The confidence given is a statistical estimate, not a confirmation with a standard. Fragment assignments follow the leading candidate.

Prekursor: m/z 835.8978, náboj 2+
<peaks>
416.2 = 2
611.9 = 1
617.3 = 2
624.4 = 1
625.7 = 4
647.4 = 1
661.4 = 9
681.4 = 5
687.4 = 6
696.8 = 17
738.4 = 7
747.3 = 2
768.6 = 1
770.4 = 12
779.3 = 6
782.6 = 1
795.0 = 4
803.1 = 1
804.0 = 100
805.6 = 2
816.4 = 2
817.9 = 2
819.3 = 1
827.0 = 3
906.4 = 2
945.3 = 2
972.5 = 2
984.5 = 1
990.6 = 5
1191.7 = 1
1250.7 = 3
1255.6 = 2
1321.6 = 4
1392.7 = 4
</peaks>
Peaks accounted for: 681.4 = y6, 1255.6 = y11, 416.2 = b2 +(+229.16)-AD, 687.4 = b4 +RD, 816.4 = b5 +E, 990.6 = b7 +SS, 1250.7 = b9 +PY, 1321.6 = b10 +A, 661.4 = b10++, 1392.7 = b11 +A, 696.8 = b11++, 770.4 = b12++ +M(+15.99), 972.5 = b7-H2O, 827.0 = prec-H2O++
Peptide candidates:
- (+229.16)-ADRDESSPYAAM(+15.99)L | confident, 99%
Molecular formula: C67[13C]4H112N17[15N]O26S
Share of listed intensity explained: 35%
Backbone bonds with an ion: 8 of 12
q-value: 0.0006
Protein: Small ribosomal subunit protein uS11 (RPS14, P62263)
Species: Homo sapiens
Order not fixed by the main ion series: A1-D2, R3-D4, P8-Y9

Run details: Source species: Homo sapiens. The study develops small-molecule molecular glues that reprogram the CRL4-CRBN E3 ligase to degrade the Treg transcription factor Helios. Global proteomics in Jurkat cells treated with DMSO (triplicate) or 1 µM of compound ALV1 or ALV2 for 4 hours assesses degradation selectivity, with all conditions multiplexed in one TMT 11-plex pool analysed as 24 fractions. Peptides were generated by digestion with trypsin. Run on Orbitrap Fusion Lumos, fragmented with CID. Fragment tolerance: 0.5 m/z.